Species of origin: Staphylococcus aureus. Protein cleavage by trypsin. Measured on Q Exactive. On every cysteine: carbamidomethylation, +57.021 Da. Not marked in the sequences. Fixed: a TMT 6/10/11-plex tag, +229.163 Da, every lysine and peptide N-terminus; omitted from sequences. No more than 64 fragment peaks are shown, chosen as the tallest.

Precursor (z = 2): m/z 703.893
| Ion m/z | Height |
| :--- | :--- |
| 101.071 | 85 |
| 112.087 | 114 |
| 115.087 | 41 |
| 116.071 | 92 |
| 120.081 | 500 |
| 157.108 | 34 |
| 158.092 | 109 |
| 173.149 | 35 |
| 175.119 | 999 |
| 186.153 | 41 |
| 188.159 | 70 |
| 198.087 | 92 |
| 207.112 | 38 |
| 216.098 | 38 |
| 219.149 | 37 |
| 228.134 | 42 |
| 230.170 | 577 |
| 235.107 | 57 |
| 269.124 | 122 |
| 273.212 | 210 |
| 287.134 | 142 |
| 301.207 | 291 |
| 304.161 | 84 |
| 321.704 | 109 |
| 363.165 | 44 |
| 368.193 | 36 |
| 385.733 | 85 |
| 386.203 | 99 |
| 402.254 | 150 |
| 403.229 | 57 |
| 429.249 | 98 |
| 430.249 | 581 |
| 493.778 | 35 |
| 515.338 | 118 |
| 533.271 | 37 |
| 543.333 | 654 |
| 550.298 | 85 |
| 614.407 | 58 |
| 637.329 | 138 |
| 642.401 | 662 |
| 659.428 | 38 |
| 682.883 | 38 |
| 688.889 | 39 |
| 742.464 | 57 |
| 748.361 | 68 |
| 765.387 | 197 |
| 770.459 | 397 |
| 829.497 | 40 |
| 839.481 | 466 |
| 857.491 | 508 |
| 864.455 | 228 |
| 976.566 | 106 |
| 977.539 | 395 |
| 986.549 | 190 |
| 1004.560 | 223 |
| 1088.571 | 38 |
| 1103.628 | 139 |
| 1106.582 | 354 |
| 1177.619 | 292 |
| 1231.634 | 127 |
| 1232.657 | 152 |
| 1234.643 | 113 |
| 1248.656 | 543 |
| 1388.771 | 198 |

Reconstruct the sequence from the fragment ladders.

Neutral precursor mass: 1405.771 Da, from m/z 703.893 at charge 2+.

y series, read from the C-terminus, starting from water plus a proton (19.018):
y1 175.119: +156.101 = R
y2 304.161: +129.042 = E
y3 403.229: +99.068 = V
y4 550.298: +147.069 = F
y5 637.329: +87.031 = S
y6 765.387: +128.058 = Q
y7 864.455: +99.068 = V
y8 977.539: +113.084 = L/I
y9 1106.582: +129.043 = E
Between the last y ion and the whole peptide (MH+): 300.20 = A with the terminal +229.16

b ions in order from the N-terminus, measured from a proton (1.007):
b1 301.207: +300.200 = A with the terminal +229.16
b2 430.249: +129.042 = E
b3 543.333: +113.084 = L/I
b4 642.401: +99.068 = V
b5 770.459: +128.058 = Q
b6 857.491: +87.032 = S
b7 1004.560: +147.069 = F
b8 1103.628: +99.068 = V
From: last b ion; to: whole peptide (MH+ - H2O); difference: 285.14 = a gap that could be E + R, or V + W

Match: AELVQSFVER, calculated mass 1405.777 Da. The steps do not tell L from I, so the letters chosen there are not shown by the ladders.

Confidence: almost certain
Fragment matches: imm Q at 101.071, imm R-NH3 at 112.087, imm F at 120.081, y1-H2O at 157.108, y1-NH3 at 158.092, y1 at 175.119, internal QS-H2O at 198.087, internal SF-CO at 207.112, internal QS at 216.098, internal VQ at 228.134, intact tag at 230.170, internal SF at 235.107, a1 at 273.212, y2-NH3 at 287.134, b1 at 301.207, y2 at 304.161, internal QSF at 363.165, y3-NH3 at 386.203, a2 at 402.254, y3 at 403.229, b2 at 430.249, a3 at 515.338, y4-NH3 at 533.271, b3 at 543.333, y4 at 550.298, a4 at 614.407, y5 at 637.329, b4 at 642.401, a5 at 742.464, y6-NH3 at 748.361, y6 at 765.387, b5 at 770.459, a6 at 829.497, b6-H2O at 839.481, b6 at 857.491, y7 at 864.455, a7 at 976.566, y8 at 977.539, b7-H2O at 986.549, b7 at 1004.560, y9-H2O at 1088.571, b8 at 1103.628, y9 at 1106.582